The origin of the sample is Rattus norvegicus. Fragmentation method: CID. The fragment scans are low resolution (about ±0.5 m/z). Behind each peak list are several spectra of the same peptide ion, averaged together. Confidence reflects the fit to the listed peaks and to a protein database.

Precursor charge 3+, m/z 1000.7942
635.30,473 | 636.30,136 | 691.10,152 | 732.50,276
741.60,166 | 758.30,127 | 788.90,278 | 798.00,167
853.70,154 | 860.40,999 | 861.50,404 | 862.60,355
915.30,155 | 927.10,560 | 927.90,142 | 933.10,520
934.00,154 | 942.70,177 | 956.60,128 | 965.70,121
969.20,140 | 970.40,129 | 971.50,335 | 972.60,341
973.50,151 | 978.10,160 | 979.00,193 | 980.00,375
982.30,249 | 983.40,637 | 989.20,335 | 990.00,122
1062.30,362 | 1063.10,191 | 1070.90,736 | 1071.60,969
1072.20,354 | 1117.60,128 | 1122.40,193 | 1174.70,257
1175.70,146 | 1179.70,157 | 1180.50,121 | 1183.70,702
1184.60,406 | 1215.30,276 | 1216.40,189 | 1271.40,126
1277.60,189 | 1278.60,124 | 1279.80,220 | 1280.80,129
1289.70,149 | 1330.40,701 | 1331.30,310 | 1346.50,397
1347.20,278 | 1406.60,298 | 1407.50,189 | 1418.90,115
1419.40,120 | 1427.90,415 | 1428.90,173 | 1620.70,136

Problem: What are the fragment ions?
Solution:
- y5, 635.30
- y7 +PQ, 860.40
- y9 +EQ, 1117.60
- y10 +C(cam), 1277.60
- y11 +E, 1406.60
- y13 +TI, 1620.70
- y15^2+ +HA, 915.30
- y16^2+ +L, 971.50
- y19^2+ +VDS, 1122.40
- y20^2+ +D, 1179.70
- y21^2+ +A, 1215.30
- y22^2+ +E, 1279.80
- y23^2+ +T, 1330.40
- y24^3+ +H, 933.10
- b7, 758.30
- b9 +VD, 972.60
- b13^2+, 691.10
- b14^2+ +T, 741.60
- b15^2+ +I, 798.00
- b17^2+ +EC(cam), 942.70
- b19^2+ +EQ, 1070.90
- b21^2+ +PQ, 1183.70
- b23^2+ +PD, 1289.70
- b24^2+ +L, 1346.50
- b25^2+ +Y, 1427.90
- b14-H2O^2+, 732.50
- b15-H2O^2+, 788.90
- b21-H2O^2+, 1174.70
- y22^3+ or b16-H2O^2+, 853.70
- y5 isotope, 636.30
- y7 isotope, 861.50
- b9 isotope, 973.50
- y10 isotope, 1278.60
- y11 isotope, 1407.50

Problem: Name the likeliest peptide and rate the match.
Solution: GFHTEADVDSLHATIEC(cam)EQPQPDLYK
ID confidence: 0.99

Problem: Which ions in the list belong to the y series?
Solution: y5, y7, y9, y10, y11, y13, y15, y16, y19, y20, y21, y22, y23 and y24.

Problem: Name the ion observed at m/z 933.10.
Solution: For m/z 933.10, the assignment is y24^3+: the last 24 residues (HTEADVDSLHATIECEQPQPDLYK), charge 3+.

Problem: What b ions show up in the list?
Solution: b7, b9, b13, b14, b15, b17, b19, b21, b23, b24 and b25.